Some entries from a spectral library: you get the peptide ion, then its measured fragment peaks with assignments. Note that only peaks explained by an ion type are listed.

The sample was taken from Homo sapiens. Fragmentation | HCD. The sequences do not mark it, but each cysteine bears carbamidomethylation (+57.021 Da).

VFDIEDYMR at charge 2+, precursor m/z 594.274
102.056, Intensität 0.06 [imm E]
120.081, Intensität 1.00 [imm F]
136.076, Intensität 0.23 [imm Y]
175.119, Intensität 0.18 [y1]
219.150, Intensität 0.63 [a2]
247.144, Intensität 0.16 [b2]
263.103, Intensität 0.06 [int FD]
362.171, Intensität 0.23 [b3]
469.224, Intensität 0.24 [y3]
584.251, Intensität 0.16 [y4]
713.294, Intensität 0.35 [y5]
826.378, Intensität 0.38 [y6]
941.405, Intensität 0.90 [y7]
1088.473, Intensität 0.25 [y8]
How sure: confident, 99%

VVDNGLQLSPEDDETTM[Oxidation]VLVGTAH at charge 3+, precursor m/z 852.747
110.073, Intensität 0.13 [imm H]
156.078, Intensität 0.58 [y1]
171.151, Intensität 0.14 [a2]
227.116, Intensität 0.16 [y2]
328.164, Intensität 0.15 [y3]
342.133, Intensität 0.15 [int PED]
385.187, Intensität 1.00 [y4]
457.160, Intensität 0.28 [int PEDD]
484.254, Intensität 0.62 [y5]
581.300, Intensität 0.17 [b6-NH3]
586.207, Intensität 0.17 [int PEDDE]
597.341, Intensität 0.65 [y6]
696.408, Intensität 0.34 [y7]
709.356, Intensität 0.12 [b7-NH3]
726.380, Intensität 0.15 [b7]
815.876, Intensität 0.22 [y15²⁺]
816.374, Intensität 0.31 [y15²⁺ iso1]
822.444, Intensität 0.19 [b8-NH3]
839.474, Intensität 0.15 [b8]
840.477, Intensität 0.15 [b8 iso1]
843.441, Intensität 0.29 [y8]
908.495, Intensität 0.20 [b9-H2O]
926.504, Intensität 0.23 [b9]
944.501, Intensität 0.28 [y9]
1045.544, Intensität 0.22 [y10]
How sure: confident, 99%

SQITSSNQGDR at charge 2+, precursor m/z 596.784
175.120, Intensität 0.16 [y1]
187.145, Intensität 0.01 [int IT-CO]
188.104, Intensität 0.01 [a2]
197.130, Intensität 0.01 [int IT-H2O]
198.088, Intensität 0.07 [b2-H2O]
199.072, Intensität 0.10 [b2-NH3]
215.140, Intensität 0.06 [int IT]
216.099, Intensität 1.00 [b2]
311.174, Intensität 0.01 [b3-H2O]
312.156, Intensität 0.02 [b3-NH3]
329.184, Intensität 0.10 [b3]
347.170, Intensität 0.05 [y3]
412.222, Intensität 0.01 [b4-H2O]
430.232, Intensität 0.02 [b4]
458.205, Intensität 0.02 [y4-NH3]
475.228, Intensität 0.05 [y4]
589.276, Intensität 0.09 [y5]
676.303, Intensität 0.24 [y6]
746.316, Intensität 0.02 [y7-NH3]
763.337, Intensität 0.43 [y7]
846.369, Intensität 0.06 [y8-H2O]
864.384, Intensität 0.93 [y8]
959.459, Intensität 0.04 [y9-H2O]
977.469, Intensität 0.59 [y9]
How sure: confident, 99%

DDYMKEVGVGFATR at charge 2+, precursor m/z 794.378
120.081, Intensität 0.15 [imm F]
136.076, Intensität 1.00 [imm Y]
175.119, Intensität 0.15 [y1]
231.061, Intensität 0.18 [b2]
260.143, Intensität 0.21 [int MK]
366.130, Intensität 0.08 [a3]
394.124, Intensität 0.57 [b3]
532.299, Intensität 0.13 [y10²⁺]
551.291, Intensität 0.21 [y5]
650.362, Intensität 0.11 [y6]
707.383, Intensität 0.74 [y7]
764.292, Intensität 0.08 [b6-H2O]
782.303, Intensität 0.17 [b6]
806.452, Intensität 0.69 [y8]
935.495, Intensität 0.74 [y9]
1063.589, Intensität 0.53 [y10]
1194.629, Intensität 0.20 [y11]
How sure: confident, 99%

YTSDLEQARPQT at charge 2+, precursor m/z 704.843
136.076, Intensität 0.45 [imm Y]
226.120, Intensität 0.18 [int PQ]
237.124, Intensität 0.64 [a2]
247.109, Intensität 0.22 [b2-H2O]
265.119, Intensität 0.39 [b2]
304.115, Intensität 0.12 [int TSD]
316.154, Intensität 0.07 [int SDL]
327.167, Intensität 0.04 [y3-H2O]
334.141, Intensität 0.12 [b3-H2O]
345.178, Intensität 0.40 [y3]
417.201, Intensität 0.04 [int TSDL]
467.178, Intensität 0.14 [b4]
501.280, Intensität 0.36 [y4]
572.319, Intensität 0.49 [y5]
683.350, Intensität 0.13 [y6-NH3]
700.376, Intensität 0.70 [y6]
829.418, Intensität 0.85 [y7]
942.504, Intensität 0.37 [y8]
1057.528, Intensität 0.30 [y9]
1064.499, Intensität 0.30 [b9]
1144.564, Intensität 1.00 [y10]
1245.617, Intensität 0.16 [y11]
How sure: confident, 99%

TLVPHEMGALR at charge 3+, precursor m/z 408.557
110.071, Intensität 0.19 [imm H]
175.119, Intensität 0.12 [y1]
185.165, Intensität 0.49 [int LV-CO]
187.144, Intensität 1.00 [a2]
197.128, Intensität 0.07 [b2-H2O]
207.125, Intensität 0.06 [int PH-CO]
213.159, Intensität 0.11 [int LV]
215.139, Intensität 0.26 [b2]
235.119, Intensität 0.31 [int PH]
267.109, Intensität 0.09 [int HE]
416.261, Intensität 0.13 [y4]
455.731, Intensität 0.72 [y8²⁺]
505.267, Intensität 0.10 [y9²⁺]
547.302, Intensität 0.33 [y5]
658.330, Intensität 0.05 [y6-H2O]
676.343, Intensität 0.57 [y6]
813.403, Intensität 0.22 [y7]
910.453, Intensität 0.12 [y8]
How sure: confident, 99%